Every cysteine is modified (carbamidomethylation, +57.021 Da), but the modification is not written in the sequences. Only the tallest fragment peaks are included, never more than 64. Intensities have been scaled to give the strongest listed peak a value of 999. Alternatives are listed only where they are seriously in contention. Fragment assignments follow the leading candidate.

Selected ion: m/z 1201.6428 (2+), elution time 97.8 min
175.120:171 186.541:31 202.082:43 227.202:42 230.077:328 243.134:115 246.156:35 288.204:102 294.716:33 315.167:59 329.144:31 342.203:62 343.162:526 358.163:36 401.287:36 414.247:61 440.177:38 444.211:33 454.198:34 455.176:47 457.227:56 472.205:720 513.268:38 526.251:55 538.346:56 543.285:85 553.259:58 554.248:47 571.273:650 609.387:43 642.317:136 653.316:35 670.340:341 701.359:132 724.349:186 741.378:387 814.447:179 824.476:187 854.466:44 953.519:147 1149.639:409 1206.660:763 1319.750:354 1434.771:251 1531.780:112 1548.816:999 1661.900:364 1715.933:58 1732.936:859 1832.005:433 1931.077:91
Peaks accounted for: y1 = 175.120, y2 = 288.204, y3 = 401.287, y4 = 538.346, y5 = 609.387, y7 = 824.476, y8 = 953.519, y10 = 1149.639, y11 = 1206.660, y12 = 1319.750, y13 = 1434.771, y14 = 1548.816, y15 = 1661.900, y16 = 1732.936, y17 = 1832.005, y18 = 1931.077, b2 = 230.077, b3 = 343.162, b4 = 472.205, b5 = 571.273, b6 = 670.340, b7 = 741.378, b8 = 854.466, y14-NH3 = 1531.780, b4-H2O = 454.198, b4-NH3 = 455.176, b5-H2O = 553.259, b5-NH3 = 554.248, b6-NH3 = 653.316, b7-NH3 = 724.349, a2 = 202.082, a3 = 315.167, a4 = 444.211, internal-IE = 243.134, internal-IEV = 342.203, internal-DIE = 358.163, internal-DIEV = 457.227
Putative peptide: NDIEVVAINDLGPVETNAHLLR (secure)
Mods: none
Theoretical neutral mass: 2401.2601 Da
Error: +4.5 ppm
Explained intensity: 91%
Bonds covered: 18 of 21
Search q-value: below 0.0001
Protein's organism: Paracoccus denitrificans
Order not shown by the fragments: N1-D2, P13-V14, T16-N17

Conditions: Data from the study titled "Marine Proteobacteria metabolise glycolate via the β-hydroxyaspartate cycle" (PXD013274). Organism: Paracoccus denitrificans PD1222. The sample: strain: PD1222; material: cells; time: mid-exponential phase; extract: SDS lysate, tryptic peptides (SP3). Digest: trypsin. Spectrometer: Q Exactive.